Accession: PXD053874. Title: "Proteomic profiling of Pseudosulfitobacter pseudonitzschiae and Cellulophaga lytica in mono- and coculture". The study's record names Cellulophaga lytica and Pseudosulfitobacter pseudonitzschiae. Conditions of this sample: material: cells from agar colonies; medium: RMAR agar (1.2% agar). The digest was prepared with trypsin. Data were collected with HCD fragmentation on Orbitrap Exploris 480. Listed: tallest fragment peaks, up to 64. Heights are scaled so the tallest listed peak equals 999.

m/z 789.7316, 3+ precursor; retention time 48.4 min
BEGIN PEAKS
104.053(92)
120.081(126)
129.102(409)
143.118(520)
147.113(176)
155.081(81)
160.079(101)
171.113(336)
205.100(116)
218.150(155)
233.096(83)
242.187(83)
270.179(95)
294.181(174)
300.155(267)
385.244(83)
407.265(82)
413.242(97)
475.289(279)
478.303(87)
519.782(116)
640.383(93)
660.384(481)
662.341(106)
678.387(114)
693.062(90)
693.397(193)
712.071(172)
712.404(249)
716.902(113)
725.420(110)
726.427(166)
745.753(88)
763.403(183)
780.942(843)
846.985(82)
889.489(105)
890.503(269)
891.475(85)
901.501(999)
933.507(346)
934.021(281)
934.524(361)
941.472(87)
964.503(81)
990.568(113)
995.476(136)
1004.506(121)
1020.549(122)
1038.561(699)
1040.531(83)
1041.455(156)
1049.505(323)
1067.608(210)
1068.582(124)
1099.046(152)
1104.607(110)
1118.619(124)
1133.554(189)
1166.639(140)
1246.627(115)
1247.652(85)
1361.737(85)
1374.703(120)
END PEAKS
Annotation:
y1	147.11
y2	294.18
y3	407.27
y4	478.30
y6	726.43
y7	889.49
y8	1004.51
y9	1133.55
y10	1246.63
y11	1374.70
y15++	941.47
y17++	1049.51
y18++	1099.05
b2	171.11
b3	270.18
y1-H2O	129.10
a2	143.12
a3	242.19
imm. F	120.08
Sequence: GIVSETDYKQLEDYTFALFK
Reliability: 99%
Modifications: none | Formula: C110H163N23O35 | Cleavages seen: 13 of 19 | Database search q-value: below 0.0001 | Protein match: Phosphoribosylaminoimidazole-succinocarboxamide synthase (purC, F0REJ8) | Location: 164-183 | Protein's organism: Cellulophaga lytica